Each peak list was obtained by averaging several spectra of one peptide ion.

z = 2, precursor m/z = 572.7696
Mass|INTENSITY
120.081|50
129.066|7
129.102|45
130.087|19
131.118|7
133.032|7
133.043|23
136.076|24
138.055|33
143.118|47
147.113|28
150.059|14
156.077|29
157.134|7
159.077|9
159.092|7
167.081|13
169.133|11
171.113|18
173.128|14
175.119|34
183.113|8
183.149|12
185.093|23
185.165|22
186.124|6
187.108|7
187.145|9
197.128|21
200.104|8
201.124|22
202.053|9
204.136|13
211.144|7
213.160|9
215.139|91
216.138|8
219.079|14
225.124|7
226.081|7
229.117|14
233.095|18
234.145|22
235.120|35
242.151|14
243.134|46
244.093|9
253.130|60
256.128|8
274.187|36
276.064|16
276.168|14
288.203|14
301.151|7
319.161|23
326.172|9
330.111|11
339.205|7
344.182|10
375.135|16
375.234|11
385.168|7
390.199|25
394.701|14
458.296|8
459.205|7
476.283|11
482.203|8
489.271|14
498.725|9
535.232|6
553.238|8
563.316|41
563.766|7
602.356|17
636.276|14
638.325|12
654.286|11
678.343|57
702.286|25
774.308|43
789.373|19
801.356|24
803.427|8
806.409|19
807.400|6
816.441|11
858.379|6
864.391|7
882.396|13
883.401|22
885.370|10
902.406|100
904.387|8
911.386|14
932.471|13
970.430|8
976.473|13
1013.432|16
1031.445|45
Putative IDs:
* LETVMWESK plus a sodium ion in place of a proton (+21.982 Da), site not determined (prob. 99%)
From protein: 2-methylcitrate synthase (prpC, P31660); Location: 310-318
Marked peaks: y7 = 902.406, a2 = 215.139, b2 = 243.134, y1-18 = 129.102, y8 = 1031.445, y1 = 147.113, y5 = 702.286, y6 = 801.356, a7 = 883.401, y2 = 234.145, y1-17 = 130.087, y8-18 = 1013.432, b7 = 911.386, b3 = 344.182, y7-17 = 885.370, b3-18 = 326.172, y2-18 = 216.138, y4-18 = 553.238, imm. W = 159.092, y3 = 385.168, precursor-18^2 = 563.766, b2-18 = 225.124

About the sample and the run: The sample derives from Escherichia coli. Fragmentation was done with HCD.